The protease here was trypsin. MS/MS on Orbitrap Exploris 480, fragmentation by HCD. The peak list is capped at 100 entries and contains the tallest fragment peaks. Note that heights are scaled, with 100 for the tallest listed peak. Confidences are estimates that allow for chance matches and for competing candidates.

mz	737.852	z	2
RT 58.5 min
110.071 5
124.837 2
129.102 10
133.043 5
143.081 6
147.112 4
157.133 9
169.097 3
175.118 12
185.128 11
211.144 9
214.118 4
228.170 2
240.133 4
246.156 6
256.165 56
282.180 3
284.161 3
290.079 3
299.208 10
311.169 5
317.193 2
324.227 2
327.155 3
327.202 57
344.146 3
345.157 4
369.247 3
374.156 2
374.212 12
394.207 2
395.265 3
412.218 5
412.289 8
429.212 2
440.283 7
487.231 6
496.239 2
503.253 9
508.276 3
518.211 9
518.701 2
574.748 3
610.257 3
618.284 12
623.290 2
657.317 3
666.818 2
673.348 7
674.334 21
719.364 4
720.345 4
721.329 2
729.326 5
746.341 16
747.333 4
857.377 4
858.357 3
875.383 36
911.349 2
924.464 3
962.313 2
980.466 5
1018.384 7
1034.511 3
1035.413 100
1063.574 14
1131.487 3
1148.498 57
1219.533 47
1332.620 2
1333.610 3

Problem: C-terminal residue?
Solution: Residue: arginine (R).

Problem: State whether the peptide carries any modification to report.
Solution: Yes, the peptide is modified: carbamidomethylation on C6.

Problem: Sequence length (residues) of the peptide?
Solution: The peptide is 14 residues long.

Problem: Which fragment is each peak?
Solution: 133.04 = imm C(cam), 143.08 = b2+, 157.13 = int. AI-CO, 175.12 = y1+, 185.13 = int. AI, 228.17 = a3+, 246.16 = y2+, 256.17 = b3+, 290.08 = int. C[Carbamidomethyl]E, 299.21 = a4+, 317.19 = y3+, 327.20 = b4+, 345.16 = int. ALC[Carbamidomethyl], 369.25 = int. AIAL, 374.21 = y4+, 412.29 = a5+, 440.28 = b5+, 503.25 = y5+, 518.21 = y9++, 574.75 = y10++, 618.28 = y6+, 666.82 = y12++, 746.34 = y7+, 857.38 = y8-H2O+, 858.36 = y8-NH3+, 875.38 = y8+, 1018.38 = y9-NH3+, 1035.41 = y9+, 1148.50 = y10+, 1219.53 = y11+, 1332.62 = y12+

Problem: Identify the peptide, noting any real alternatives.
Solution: AAIALC[Carbamidomethyl]EQDEGAAR (high)

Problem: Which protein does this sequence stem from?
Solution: Acyl CoA-like DNA repair protein (RL1740, Q1MIH5, Rhizobium johnstonii), residues 478 to 491 (not unique: other genes encoding it, 16).

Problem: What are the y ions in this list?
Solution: y1, y2, y3, y4, y5, y6, y7, y8, y9, y10, y11 and y12.